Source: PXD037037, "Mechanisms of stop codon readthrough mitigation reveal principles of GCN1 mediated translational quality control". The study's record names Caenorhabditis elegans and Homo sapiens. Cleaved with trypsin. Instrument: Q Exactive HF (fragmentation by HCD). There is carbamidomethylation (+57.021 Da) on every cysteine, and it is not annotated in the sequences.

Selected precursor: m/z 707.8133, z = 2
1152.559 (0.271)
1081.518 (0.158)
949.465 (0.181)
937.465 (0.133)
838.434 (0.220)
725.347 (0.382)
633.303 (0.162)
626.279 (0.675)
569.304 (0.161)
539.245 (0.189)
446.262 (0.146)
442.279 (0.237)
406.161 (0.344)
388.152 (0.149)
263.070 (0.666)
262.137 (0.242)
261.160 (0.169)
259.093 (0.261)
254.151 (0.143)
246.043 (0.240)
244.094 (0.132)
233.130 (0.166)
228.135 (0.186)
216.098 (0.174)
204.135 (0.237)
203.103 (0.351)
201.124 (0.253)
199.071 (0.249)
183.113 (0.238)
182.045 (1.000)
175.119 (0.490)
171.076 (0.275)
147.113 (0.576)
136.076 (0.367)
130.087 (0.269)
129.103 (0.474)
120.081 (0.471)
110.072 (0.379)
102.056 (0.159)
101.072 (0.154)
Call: DM[Oxidation]ADQLVSGGYDK (0.99)
Monoisotopic mass: 1413.6082 Da
Precursor error: +2.7 ppm
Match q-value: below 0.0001
Protein: Alpha-galactosidase (gana-1, Q21801)
Organism: Caenorhabditis elegans
Neutral mass: 1413.612 Da
Order taken from the database: D1-M2, D4-Q5, G9-Y11
Fragment assignments:
mz,ion
101.072,Q immonium
129.103,y1-H2O
130.087,y1-NH3
136.076,Y immonium
147.113,y1
199.071,b2-CH4SO
262.137,y2
263.070,b2
539.245,y5
626.279,y6
725.347,y7
838.434,y8
949.465,y9-NH3
1081.518,y10
1152.559,y11